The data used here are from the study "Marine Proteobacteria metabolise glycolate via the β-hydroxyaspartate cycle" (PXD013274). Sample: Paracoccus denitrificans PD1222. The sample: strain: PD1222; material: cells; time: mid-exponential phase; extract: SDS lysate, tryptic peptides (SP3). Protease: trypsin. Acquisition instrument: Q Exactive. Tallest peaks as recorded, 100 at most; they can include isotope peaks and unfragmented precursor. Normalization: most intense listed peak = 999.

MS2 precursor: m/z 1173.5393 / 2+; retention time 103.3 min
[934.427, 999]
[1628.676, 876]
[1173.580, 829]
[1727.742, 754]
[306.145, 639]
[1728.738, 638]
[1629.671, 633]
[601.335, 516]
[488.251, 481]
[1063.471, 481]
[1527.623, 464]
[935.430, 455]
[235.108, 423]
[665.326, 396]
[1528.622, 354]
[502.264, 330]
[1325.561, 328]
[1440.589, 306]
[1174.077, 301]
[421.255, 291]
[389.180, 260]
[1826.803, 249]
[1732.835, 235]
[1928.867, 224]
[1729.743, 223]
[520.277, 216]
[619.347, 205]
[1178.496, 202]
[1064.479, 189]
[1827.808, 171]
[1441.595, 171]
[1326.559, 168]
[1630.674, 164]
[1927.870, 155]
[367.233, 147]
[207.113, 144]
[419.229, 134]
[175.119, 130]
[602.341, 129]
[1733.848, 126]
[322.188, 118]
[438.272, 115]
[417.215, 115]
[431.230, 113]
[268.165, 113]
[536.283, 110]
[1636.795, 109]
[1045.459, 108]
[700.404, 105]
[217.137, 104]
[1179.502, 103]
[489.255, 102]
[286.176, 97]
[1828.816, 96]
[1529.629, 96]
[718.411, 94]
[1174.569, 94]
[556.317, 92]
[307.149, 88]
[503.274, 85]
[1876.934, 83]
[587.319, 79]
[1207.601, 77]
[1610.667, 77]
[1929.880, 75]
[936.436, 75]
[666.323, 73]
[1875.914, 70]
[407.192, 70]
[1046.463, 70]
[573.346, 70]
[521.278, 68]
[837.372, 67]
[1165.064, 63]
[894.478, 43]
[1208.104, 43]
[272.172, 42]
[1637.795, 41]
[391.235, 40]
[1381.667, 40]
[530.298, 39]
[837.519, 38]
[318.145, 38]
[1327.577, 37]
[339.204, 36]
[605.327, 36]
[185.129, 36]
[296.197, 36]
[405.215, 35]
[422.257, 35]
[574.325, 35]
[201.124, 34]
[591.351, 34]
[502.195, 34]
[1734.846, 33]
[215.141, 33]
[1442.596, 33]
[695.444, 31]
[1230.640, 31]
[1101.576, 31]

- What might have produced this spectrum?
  {"AYALTVVTSDFDEPGDEDVFR": "99%"}

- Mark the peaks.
  175.119 y1; 185.129 internal AL; 201.124 internal TV; 207.113 a2; 215.141 internal LT; 235.108 b2; 268.165 internal ALT-H2O; 286.176 internal ALT; 306.145 b3; 307.149 b3 13C; 322.188 y2; 391.235 a4; 419.229 b4; 421.255 y3; 422.257 y3 13C; 502.264 b5-H2O; 520.277 b5; 521.278 b5 13C; 536.283 y4; 591.351 a6; 601.335 b6-H2O; 602.341 b6-H2O 13C; 619.347 b6; 665.326 y5; 666.323 y5 13C; 700.404 b7-H2O; 718.411 b7; 837.372 y7; 934.427 y8; 935.430 y8 13C; 936.436 y8 13C2; 1045.459 y9-H2O; 1046.463 y9-H2O 13C; 1063.471 y9; 1064.479 y9 13C; 1178.496 y10; 1179.502 y10 13C; 1325.561 y11; 1326.559 y11 13C; 1440.589 y12; 1441.595 y12 13C; 1442.596 y12 13C2; 1527.623 y13; 1528.622 y13 13C; 1529.629 y13 13C2; 1610.667 y14-H2O; 1628.676 y14; 1629.671 y14 13C; 1630.674 y14 13C2; 1727.742 y15; 1728.738 y15 13C; 1729.743 y15 13C2; 1826.803 y16; 1827.808 y16 13C; 1828.816 y16 13C2; 1927.870 y17; 1928.867 y17 13C; 1929.880 y17 13C2